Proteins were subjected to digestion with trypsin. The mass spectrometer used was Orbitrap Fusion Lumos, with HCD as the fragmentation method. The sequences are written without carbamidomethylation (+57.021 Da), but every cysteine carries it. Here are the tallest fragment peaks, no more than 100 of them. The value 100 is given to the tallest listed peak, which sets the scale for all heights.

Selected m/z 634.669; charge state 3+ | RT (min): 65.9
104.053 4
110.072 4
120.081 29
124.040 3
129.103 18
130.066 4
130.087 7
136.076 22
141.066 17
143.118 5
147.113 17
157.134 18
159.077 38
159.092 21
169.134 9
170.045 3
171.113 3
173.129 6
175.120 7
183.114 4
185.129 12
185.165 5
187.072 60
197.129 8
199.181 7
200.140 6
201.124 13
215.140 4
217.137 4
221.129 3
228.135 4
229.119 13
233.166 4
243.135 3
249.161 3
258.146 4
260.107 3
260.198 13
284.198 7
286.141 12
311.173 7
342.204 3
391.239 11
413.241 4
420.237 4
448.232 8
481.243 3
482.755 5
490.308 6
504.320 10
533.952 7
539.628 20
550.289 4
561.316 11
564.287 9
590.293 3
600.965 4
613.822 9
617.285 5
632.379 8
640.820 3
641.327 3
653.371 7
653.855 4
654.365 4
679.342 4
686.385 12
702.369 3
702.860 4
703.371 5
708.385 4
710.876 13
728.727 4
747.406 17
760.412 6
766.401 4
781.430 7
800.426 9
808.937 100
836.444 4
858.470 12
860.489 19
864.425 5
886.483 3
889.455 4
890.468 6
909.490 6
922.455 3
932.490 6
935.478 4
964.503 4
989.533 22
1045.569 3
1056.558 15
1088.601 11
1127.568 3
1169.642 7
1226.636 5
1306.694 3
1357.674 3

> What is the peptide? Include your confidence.
GEVPVNHLFQQYVMLK - 0.99

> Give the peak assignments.
y13 2+: 808.937
b2: 187.072
a2: 159.077
immonium F: 120.081
immonium Y: 136.076
y13 3+: 539.628
y1-H2O: 129.103
y1: 147.113
y8: 1056.558
internal EV: 229.119
y2: 260.198
y11 2+: 710.876
internal EV-CO: 201.124
b3: 286.141
y14 2+: 858.470
y3: 391.239
internal PVNHL: 561.316
y13-NH3 2+: 800.426
internal VP-CO: 169.134
internal PVNH: 448.232
internal VP: 197.129
y1-NH3: 130.087
y6: 781.430
y9: 1169.642
y5: 653.371
internal PVN: 311.173
y12 2+: 760.412
y7: 909.490
y4: 490.308
a3: 258.146
internal PVNHLF: 708.385
y10 2+: 653.855
immonium M: 104.053
immonium H: 110.072
y10: 1306.694
y11-NH3 2+: 702.369